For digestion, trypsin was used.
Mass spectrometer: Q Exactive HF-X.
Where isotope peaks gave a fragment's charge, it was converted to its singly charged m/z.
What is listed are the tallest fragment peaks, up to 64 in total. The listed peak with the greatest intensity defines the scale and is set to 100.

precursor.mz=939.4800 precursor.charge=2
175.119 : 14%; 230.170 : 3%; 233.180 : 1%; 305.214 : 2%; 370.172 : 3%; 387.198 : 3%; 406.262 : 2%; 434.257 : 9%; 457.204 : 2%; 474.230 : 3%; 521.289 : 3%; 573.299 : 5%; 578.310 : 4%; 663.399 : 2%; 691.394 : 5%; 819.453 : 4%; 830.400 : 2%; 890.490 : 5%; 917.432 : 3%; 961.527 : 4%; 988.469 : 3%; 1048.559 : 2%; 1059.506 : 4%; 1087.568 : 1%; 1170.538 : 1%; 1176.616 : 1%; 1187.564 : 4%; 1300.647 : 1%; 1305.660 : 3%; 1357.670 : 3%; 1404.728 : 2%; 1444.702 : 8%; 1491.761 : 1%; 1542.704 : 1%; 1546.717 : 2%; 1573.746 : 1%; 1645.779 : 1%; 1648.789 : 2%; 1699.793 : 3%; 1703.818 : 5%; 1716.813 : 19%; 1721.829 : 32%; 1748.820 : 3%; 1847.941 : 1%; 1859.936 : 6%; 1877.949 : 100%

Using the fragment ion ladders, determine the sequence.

A neutral mass of 1876.945 Da follows from the precursor at m/z 939.4800 with charge 2+.

Beginning at water plus a proton (19.018), read the y ions from the C-terminus:
y1 175.119: +156.101 = R
y3 387.198: +212.079 = a gap that may be D + P (this step gives no order)
y4 474.230: +87.032 = S
y5 573.299: +99.069 = V
y ion 830.400: +257.101 = a gap that may be A + W, or C(+57.02) + P, or E + Q (this step gives no order)
y ion 917.432: +87.032 = S
y ion 988.469: +71.037 = A
y ion 1059.506: +71.037 = A
y ion 1187.564: +128.058 = Q
y ion 1300.647: +113.083 = L/I
y ion 1357.670: +57.023 = G
y ion 1444.702: +87.032 = S
Delta (MH+ - last y): 433.25 = E with the terminal +304.21

With a proton (1.007) as the starting point, the b ladder from the N-terminus reads:
b1 434.257: +433.250 = E with the terminal +304.21
b2 521.289: +87.032 = S
b3 578.310: +57.021 = G
b4 691.394: +113.084 = L/I
b5 819.453: +128.059 = Q
b6 890.490: +71.037 = A
b7 961.527: +71.037 = A
b8 1048.559: +87.032 = S
b ion 1176.616: +128.057 = a gap that may be Q, or A + G (this step gives no order)
b ion 1305.660: +129.044 = E
b ion 1404.728: +99.068 = V
b ion 1491.761: +87.033 = S
From the final b ion to the whole peptide (MH+ minus water): 368.18 = residues not identified by this step

Putting the steps together: [+304.2071]-ESGLQAAS<gap 128.057>EVS<gap 212.079>R. This is not a full sequence. Any L could be I.

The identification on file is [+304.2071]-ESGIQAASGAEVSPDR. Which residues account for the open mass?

Gap 128.057 -> GA (128.059)
Gap 212.079 -> PD (212.080)
Peptide mass: 1876.945 Da (calculated).

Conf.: near certain
Assignments: 1877.949: precursor; 175.119: y1; 434.257: b1; 1444.702: y15; 890.490: b6; 573.299: y5; 691.394: b4; 819.453: b5; 961.527: b7; 1059.506: y11; 1187.564: y12; 578.310: b3; 988.469: y10; 370.172: y3-NH3; 917.432: y9; 474.230: y4; 387.198: y3; 1357.670: y14; 1305.660: b11; 521.289: b2; 663.399: a4; 830.400: y8; 305.214: cleaved tag; 406.262: a1; 1404.728: b12; 1048.559: b8; 457.204: y4-NH3; 1087.568: b9-H2O; 1176.616: b10; 1491.761: b13; 1300.647: y13; 1170.538: y12-NH3